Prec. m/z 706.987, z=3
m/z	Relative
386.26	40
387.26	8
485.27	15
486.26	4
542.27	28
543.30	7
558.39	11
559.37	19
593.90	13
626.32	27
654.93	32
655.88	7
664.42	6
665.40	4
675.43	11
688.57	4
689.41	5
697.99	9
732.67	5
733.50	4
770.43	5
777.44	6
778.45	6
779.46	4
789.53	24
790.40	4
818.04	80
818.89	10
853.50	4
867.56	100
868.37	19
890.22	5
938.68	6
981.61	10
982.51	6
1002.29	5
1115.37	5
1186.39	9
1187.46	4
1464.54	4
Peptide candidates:
- [Carbamidomethyl]-YYDEMNELAYDLGVPNR (confidence 45%)
- none of these (confidence 55%)
Neutral mass: 2117.939 Da
Peak labels: 867.56 [b14++]; 818.04 [b13++]; 386.26 [y3+]; 542.27 [y5+]; 789.53 [b12++]; 559.37 [y10++]; 485.27 [y4+]; 593.90 [b9++]; 558.39 [b8++]; 675.43 [b10++]; 1186.39 [b9+]; 387.26 [y3+ iso1]; 543.30 [y5+ iso1]; 770.43 [y7+]; 1002.29 [b7+]; 1115.37 [b8+]; 732.67 [b11++]; 1187.46 [b9+ iso1]; 486.26 [y4+ iso1]; 1464.54 [b11+]

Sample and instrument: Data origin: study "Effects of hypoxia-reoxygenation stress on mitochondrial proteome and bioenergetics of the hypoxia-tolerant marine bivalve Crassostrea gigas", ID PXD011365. Organism(s): Magallana gigas. Sample conditions: material: gill mitochondria; extract: phosphoprotein-enriched mitochondrial proteins. The peptides result from digestion with trypsin. Method used for fragmentation: CID. Expect fragment mass errors of up to 0.5 m/z.